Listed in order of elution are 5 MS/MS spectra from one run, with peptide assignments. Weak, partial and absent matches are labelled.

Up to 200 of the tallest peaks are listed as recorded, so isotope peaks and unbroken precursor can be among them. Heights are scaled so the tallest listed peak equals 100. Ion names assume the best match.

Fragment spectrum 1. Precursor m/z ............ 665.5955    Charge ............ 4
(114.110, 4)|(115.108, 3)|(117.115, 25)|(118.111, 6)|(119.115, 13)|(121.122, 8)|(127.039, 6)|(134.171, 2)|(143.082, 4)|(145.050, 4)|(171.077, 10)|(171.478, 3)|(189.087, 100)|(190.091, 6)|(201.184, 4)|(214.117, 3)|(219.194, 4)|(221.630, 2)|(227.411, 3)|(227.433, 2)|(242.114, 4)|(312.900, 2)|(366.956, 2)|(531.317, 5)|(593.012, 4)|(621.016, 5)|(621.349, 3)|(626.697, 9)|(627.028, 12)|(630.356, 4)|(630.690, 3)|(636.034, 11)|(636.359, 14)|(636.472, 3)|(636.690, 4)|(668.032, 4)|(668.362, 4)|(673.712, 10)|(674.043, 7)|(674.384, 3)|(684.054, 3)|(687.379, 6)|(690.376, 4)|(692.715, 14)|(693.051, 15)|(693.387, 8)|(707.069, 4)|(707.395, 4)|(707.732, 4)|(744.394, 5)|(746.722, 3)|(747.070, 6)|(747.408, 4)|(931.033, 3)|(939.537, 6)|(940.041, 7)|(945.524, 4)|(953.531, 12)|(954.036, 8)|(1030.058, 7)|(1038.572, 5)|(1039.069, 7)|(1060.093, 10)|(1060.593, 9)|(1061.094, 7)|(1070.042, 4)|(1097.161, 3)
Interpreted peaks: nothing assigned
Best hit: no peptide assigned
Neutral mass: 2658.353 Da

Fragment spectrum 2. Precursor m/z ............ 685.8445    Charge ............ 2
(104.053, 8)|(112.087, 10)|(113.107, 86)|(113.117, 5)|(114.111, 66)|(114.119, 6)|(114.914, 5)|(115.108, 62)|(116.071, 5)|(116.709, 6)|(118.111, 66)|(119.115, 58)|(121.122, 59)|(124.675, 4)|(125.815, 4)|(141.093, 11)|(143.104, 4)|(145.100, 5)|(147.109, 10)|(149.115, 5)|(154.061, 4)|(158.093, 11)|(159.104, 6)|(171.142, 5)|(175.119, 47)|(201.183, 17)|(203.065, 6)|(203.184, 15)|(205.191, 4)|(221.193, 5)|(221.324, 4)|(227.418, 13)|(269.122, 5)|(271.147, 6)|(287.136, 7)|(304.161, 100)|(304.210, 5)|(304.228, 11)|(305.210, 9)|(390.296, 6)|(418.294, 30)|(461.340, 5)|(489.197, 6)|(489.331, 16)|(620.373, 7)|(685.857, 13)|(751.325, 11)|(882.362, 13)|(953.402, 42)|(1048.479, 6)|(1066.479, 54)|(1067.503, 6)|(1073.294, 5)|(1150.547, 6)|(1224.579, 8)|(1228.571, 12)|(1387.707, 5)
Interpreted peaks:
  175.119 y1
  304.161 y2
  751.325 y7
  882.362 y8
  953.402 y9
  418.294 b1
  489.331 b2
  620.373 b3
  158.093 y1-NH3
  287.136 y2-NH3
  489.197 y4-NH3
  390.296 a1
  461.340 a2
  203.065 internal SD
  104.053 immonium M
  112.087 immonium R-NH3
  305.210 tag ion
  113.107 reporter
  113.117 reporter
  114.111 reporter
  114.119 reporter
  115.108 reporter
  118.111 reporter
  119.115 reporter
  121.122 reporter
Best hit: (itraq8)-LAMSSASDER (0.75); or other (0.25)
Neutral mass: 1369.674 Da

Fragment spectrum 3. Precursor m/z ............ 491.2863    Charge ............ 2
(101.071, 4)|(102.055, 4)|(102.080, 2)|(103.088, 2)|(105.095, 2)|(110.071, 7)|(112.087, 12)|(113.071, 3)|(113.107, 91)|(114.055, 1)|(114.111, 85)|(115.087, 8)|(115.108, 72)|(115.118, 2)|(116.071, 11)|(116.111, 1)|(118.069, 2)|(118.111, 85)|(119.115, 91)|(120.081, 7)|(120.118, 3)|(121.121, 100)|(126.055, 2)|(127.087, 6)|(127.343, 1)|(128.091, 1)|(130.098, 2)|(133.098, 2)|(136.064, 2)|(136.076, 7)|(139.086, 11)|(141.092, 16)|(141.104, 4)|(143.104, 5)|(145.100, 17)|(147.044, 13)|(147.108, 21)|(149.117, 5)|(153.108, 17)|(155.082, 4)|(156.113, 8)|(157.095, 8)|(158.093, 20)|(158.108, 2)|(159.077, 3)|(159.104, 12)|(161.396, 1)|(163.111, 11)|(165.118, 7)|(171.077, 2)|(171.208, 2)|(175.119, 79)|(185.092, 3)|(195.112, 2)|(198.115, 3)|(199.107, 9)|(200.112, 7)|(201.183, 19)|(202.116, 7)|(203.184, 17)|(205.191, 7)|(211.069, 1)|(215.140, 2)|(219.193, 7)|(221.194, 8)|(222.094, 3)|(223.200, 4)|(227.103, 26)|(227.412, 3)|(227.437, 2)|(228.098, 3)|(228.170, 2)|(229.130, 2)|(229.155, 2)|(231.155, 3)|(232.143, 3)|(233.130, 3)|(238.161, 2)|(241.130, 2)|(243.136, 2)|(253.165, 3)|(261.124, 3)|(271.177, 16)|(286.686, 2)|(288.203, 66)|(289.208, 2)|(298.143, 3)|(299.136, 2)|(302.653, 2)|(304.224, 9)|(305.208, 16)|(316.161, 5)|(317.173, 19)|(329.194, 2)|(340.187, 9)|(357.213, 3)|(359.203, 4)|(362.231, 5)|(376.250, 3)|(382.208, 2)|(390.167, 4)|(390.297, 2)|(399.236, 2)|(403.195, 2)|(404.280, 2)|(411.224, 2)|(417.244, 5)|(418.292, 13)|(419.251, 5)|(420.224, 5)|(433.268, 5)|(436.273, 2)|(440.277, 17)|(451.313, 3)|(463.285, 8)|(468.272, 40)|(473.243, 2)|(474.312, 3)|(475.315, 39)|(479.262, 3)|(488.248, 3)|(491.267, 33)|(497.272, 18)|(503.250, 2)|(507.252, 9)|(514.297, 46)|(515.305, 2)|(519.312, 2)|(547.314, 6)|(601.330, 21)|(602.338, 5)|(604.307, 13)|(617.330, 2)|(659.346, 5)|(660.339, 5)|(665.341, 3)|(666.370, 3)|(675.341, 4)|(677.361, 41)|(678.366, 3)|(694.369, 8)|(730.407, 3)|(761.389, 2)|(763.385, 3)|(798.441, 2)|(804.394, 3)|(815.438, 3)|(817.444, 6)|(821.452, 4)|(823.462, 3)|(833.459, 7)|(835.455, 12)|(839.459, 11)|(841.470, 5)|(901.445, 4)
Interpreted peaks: nothing assigned
Best hit: no confident match
Neutral mass: 980.558 Da

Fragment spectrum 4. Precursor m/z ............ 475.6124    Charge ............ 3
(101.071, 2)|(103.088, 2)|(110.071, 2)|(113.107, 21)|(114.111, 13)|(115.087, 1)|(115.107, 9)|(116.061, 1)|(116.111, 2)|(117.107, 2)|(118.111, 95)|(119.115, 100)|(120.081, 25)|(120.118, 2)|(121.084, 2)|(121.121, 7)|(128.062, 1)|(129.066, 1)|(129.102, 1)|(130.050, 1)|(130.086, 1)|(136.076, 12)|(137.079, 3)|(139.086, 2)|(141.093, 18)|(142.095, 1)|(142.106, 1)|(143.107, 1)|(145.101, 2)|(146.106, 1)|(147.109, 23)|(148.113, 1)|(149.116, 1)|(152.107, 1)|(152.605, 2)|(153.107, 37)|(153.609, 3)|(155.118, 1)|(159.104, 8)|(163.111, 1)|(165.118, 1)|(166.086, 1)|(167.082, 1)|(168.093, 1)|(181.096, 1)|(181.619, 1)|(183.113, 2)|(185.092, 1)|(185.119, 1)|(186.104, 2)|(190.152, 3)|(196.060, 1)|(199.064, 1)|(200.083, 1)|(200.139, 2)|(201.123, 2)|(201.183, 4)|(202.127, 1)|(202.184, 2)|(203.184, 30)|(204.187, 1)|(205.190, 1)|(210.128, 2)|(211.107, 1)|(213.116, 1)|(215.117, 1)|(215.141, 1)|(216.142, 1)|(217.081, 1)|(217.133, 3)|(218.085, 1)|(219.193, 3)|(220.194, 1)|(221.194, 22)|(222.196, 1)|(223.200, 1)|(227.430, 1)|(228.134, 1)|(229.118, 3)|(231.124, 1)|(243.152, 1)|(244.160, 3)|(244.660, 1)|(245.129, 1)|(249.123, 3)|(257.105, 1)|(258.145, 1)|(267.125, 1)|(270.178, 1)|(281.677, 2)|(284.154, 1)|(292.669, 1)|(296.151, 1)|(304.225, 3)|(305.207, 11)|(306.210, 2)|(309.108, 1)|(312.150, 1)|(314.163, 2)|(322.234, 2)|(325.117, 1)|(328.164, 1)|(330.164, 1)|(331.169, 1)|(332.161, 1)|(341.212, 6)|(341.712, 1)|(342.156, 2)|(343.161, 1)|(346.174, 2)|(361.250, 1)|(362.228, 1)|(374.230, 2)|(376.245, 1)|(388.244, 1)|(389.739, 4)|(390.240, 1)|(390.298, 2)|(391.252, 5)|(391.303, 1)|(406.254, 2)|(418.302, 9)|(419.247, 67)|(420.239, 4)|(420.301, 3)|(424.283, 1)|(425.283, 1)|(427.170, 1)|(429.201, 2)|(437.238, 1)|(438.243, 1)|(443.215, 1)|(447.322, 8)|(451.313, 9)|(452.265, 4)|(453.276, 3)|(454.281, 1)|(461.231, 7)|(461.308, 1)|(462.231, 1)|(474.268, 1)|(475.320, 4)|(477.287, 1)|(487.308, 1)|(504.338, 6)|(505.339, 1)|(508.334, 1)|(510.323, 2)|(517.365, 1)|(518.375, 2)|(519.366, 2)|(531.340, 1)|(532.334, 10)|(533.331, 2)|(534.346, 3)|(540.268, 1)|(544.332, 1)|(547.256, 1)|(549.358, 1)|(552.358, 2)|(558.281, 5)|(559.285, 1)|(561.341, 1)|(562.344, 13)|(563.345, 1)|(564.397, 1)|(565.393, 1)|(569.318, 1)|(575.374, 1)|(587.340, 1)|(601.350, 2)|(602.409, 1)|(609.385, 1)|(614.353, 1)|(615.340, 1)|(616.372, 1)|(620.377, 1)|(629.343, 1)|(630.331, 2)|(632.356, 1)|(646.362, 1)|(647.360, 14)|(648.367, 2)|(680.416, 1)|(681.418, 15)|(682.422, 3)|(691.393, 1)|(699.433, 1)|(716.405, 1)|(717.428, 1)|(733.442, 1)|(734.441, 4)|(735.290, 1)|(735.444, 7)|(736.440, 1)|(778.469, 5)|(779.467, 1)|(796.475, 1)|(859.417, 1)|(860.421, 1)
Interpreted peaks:
  451.313 y1
  681.418 y3
  341.212 y3²⁺
  778.469 y4
  389.739 y4²⁺
  418.302 b1
  532.334 b3
  647.360 b4
  390.298 a1
  447.322 a2
  113.107 reporter
  114.111 reporter
  115.107 reporter
  116.111 reporter
  117.107 reporter
  118.111 reporter
  119.115 reporter
  120.118 reporter
  121.121 reporter
  341.712 y3²⁺ isotope
  390.240 y4²⁺ isotope
  391.303 a1 isotope
  648.367 b4 isotope
  682.422 y3 isotope
  779.467 y4 isotope
Best hit: (itraq8)-LGGDPETK(itraq8) (0.25); or other (0.75)
Neutral mass: 1423.815 Da

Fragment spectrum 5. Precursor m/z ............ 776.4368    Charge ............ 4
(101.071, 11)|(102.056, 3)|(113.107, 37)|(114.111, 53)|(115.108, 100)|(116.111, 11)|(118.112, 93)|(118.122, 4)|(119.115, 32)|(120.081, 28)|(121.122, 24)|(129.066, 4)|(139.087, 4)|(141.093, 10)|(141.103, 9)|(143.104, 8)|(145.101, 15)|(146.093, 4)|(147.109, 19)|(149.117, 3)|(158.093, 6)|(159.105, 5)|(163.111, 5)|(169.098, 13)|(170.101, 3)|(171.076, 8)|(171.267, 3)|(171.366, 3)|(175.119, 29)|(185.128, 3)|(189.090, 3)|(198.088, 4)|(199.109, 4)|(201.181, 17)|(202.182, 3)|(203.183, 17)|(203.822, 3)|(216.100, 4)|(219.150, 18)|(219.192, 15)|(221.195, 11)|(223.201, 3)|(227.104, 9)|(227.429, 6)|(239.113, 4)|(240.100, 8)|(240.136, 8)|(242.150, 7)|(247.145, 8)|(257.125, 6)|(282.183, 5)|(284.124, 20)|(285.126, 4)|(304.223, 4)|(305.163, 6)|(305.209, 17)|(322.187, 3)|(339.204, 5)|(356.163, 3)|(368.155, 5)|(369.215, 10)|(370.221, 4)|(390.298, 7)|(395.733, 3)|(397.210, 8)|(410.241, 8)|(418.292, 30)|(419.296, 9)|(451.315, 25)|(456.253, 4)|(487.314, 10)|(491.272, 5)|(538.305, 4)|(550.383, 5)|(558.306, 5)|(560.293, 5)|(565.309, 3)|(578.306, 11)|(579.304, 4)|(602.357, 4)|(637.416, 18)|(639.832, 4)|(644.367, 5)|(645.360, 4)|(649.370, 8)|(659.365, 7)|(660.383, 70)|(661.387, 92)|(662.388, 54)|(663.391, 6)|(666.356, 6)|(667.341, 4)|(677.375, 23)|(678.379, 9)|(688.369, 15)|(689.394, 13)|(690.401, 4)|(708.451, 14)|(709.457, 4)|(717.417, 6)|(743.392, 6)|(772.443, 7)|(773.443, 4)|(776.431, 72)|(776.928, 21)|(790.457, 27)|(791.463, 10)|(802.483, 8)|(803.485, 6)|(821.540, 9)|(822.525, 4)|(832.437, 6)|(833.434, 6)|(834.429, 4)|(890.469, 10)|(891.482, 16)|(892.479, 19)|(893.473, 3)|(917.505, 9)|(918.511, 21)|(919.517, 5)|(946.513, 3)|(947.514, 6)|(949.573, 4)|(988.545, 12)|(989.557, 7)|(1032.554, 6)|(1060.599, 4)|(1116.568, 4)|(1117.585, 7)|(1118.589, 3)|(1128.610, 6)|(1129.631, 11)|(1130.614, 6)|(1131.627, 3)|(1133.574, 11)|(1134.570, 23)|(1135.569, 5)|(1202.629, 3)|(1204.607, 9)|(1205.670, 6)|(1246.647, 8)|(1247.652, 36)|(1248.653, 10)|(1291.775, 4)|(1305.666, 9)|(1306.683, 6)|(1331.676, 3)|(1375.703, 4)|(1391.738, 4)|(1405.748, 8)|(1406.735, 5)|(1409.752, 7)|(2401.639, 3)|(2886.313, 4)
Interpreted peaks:
  451.315 y1
  550.383 y2
  637.416 y3
  708.451 y4
  821.540 y5
  491.272 b2
  578.306 b3
  677.375 b4
  790.457 b5
  918.511 b6
  1032.554 b7
  560.293 b3-H2O
  659.365 b4-H2O
  772.443 b5-H2O
  1116.568 b8-NH3
  1202.629 b9-H2O
  776.431 precursor⁴⁺
  101.071 immonium Q
  102.056 immonium E
  305.209 tag ion
  113.107 reporter
  114.111 reporter
  115.108 reporter
  116.111 reporter
  118.112 reporter
  118.122 reporter
  119.115 reporter
  121.122 reporter
  678.379 b4 isotope
  709.457 y4 isotope
  773.443 b5-H2O isotope
  791.463 b5 isotope
  919.517 b6 isotope
Best hit: (itraq8)-GESVLQNTSPEGIPAIQQQLASVK(itraq8) (0.90)
Molecular formula: C121[13C]14H228N36[15N]2O44
Share of listed intensity explained: 37%
Neutral mass: 3101.718 Da

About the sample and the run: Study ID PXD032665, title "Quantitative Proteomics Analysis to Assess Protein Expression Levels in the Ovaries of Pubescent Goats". The analysed material came from Capra hircus. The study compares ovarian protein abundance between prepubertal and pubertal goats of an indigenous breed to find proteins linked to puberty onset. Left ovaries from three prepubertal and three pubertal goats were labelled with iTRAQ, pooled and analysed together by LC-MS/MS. The sample: strain: Anhui white goat; material: ovary; itraq mix: prepubertal and pubertal ovaries. The protein sample was treated with trypsin for digestion. The instrument was Q Exactive HF.